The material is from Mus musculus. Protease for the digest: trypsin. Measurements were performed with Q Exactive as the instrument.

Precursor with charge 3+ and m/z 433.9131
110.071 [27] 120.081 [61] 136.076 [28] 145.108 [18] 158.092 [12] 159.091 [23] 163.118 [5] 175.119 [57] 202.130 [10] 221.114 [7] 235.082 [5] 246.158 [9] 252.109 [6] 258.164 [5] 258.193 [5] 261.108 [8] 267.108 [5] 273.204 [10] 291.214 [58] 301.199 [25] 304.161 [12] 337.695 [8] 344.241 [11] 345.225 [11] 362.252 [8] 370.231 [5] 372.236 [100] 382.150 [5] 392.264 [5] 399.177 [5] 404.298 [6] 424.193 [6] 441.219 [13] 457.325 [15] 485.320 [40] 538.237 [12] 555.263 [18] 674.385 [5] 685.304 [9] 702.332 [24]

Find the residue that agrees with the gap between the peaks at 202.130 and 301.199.
The two peaks differ by 99.069; this matches valine (V), residue mass 99.068.

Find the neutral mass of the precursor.
Computed: 1298.717 Da. Method: (m/z − 1.00728) × 3.

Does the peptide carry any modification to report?
Yes, it bears an iTRAQ 4-plex tag on the N-terminus.

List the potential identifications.
1. [+144.1021]-GVALIFNHER (0.99)

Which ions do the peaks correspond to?
imm. H = 110.071 | imm. F = 120.081 | intact tag = 145.108 | y1-NH3 = 158.092 | y1 = 175.119 | b1 = 202.130 | y3++ = 221.114 | int. NH = 252.109 | int. HE = 267.108 | a2 = 273.204 | b2 = 301.199 | y2 = 304.161 | a3 = 344.241 | b3 = 372.236 | int. FNH = 399.177 | y3-NH3 = 424.193 | y3 = 441.219 | a4 = 457.325 | b4 = 485.320 | y4-NH3 = 538.237 | y4 = 555.263 | y5-NH3 = 685.304 | y5 = 702.332

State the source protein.
Caspase-6 (Casp6, O08738), residues 28 to 37.

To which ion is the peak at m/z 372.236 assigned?
m/z 372.236 = b3; the first 3 residues (GVA), charge 1+.

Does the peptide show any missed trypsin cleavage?
Missed sites: 0.